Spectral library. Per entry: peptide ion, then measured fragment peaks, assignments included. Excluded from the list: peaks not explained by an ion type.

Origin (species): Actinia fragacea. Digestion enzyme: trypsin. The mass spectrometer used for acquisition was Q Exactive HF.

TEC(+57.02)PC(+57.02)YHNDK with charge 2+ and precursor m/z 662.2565
ion 110.071: 5.9 <immonium H>;
ion 129.102: 13.4 <y1-H2O>;
ion 133.043: 86.3 <immonium C(cam)>;
ion 147.112: 8.8 <y1>;
ion 203.102: 53.9 <a2>;
ion 213.086: 4.7 <b2-H2O>;
ion 230.095: 4.4 <int(C(+57.02)P-CO)>;
ion 231.097: 42.4 <b2>;
ion 258.090: 6.9 <int(C(+57.02)P)>;
ion 262.139: 5.4 <y2>;
ion 363.132: 5.7 <a3>;
ion 376.181: 14.4 <y3>;
ion 391.127: 15.4 <b3>;
ion 418.670: 4.7 <y6²⁺>;
ion 467.196: 22.7 <y7²⁺>;
ion 513.240: 25.6 <y4>;
ion 538.207: 15.9 <y8-H2O²⁺>;
ion 538.699: 17.8 <y8-NH3²⁺>;
ion 547.211: 28.9 <y8²⁺>;
ion 558.211: 7.6 <int(PC(+57.02)YH)>;
ion 602.726: 4.6 <y9-H2O²⁺>;
ion 672.253: 7.4 <int(PC(+57.02)YHN)>;
ion 676.304: 17.0 <y5>;
ion 787.280: 15.3 <int(PC(+57.02)YHND)>;
ion 836.332: 15.8 <y6>;
ion 915.371: 7.1 <y7-H2O>;
ion 916.360: 8.0 <y7-NH3>;
ion 933.385: 100.0 <y7>;
ion 1076.397: 8.2 <y8-NH3>;
ion 1093.414: 27.6 <y8>
Estimated confidence: 99%

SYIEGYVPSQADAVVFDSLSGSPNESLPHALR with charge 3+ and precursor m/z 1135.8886
ion 136.075: 29.3 <immonium Y>;
ion 175.118: 27.2 <y1>;
ion 223.107: 59.6 <a2>;
ion 243.133: 22.5 <int(IE)>;
ion 251.102: 100.0 <b2>;
ion 288.202: 14.9 <y2>;
ion 300.154: 19.8 <int(IEG)>;
ion 313.149: 18.1 <int(PSQ)>;
ion 350.133: 28.8 <int(EGY)>;
ion 359.239: 17.4 <y3>;
ion 364.185: 34.1 <b3>;
ion 384.186: 17.3 <int(PSQA)>;
ion 449.201: 14.1 <int(EGYV)>;
ion 493.227: 14.3 <b4>;
ion 499.212: 36.2 <int(PSQAD)>;
ion 532.238: 27.4 <b5-H2O>;
ion 550.249: 17.2 <b5>;
ion 570.250: 29.3 <int(PSQADA)>;
ion 593.349: 94.4 <y5>;
ion 685.316: 22.2 <a6>;
ion 695.300: 22.0 <b6-H2O>;
ion 713.310: 30.3 <b6>;
ion 793.464: 16.0 <y7>;
ion 812.379: 13.7 <b7>;
ion 1133.601: 48.6 <y10>;
ion 1277.655: 29.5 <y12>;
ion 1297.642: 96.8 <y25²⁺>;
ion 1347.176: 16.9 <y26²⁺>;
ion 1364.687: 35.6 <y13>;
ion 1564.803: 23.2 <y15>;
ion 1679.828: 14.9 <y16>;
ion 1826.897: 26.6 <y17>;
ion 1925.965: 17.8 <y18>
Estimated confidence: 99%

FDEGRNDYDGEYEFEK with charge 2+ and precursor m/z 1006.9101
ion 102.055: 17.2 <immonium E>;
ion 120.081: 45.2 <immonium F>;
ion 129.102: 45.1 <y1-H2O>;
ion 130.086: 36.0 <y1-NH3>;
ion 136.075: 39.5 <immonium Y>;
ion 147.112: 54.9 <y1>;
ion 258.144: 35.8 <y2-H2O>;
ion 276.154: 42.2 <y2>;
ion 293.113: 15.8 <int(EY)>;
ion 423.223: 71.1 <y3>;
ion 534.253: 19.3 <y4-H2O>;
ion 552.265: 26.2 <y4>;
ion 649.747: 21.0 <b11²⁺>;
ion 715.326: 23.5 <y5>;
ion 811.341: 13.2 <y13²⁺>;
ion 834.334: 42.7 <b7>;
ion 867.353: 16.5 <y14-NH3²⁺>;
ion 875.858: 100.0 <y14²⁺>;
ion 901.389: 57.7 <y7>;
ion 997.400: 19.5 <b8>;
ion 997.906: 26.4 <precursor-H2O²⁺>;
ion 998.403: 46.4 <precursor-NH3²⁺>;
ion 1112.425: 89.7 <b9>;
ion 1169.444: 13.9 <b10>;
ion 1179.483: 16.8 <y9>;
ion 1298.483: 88.3 <b11>;
ion 1461.550: 23.4 <b12>;
ion 1590.590: 66.5 <b13>;
ion 1737.667: 27.9 <b14>;
ion 1866.703: 33.1 <b15>
Estimated confidence: 99%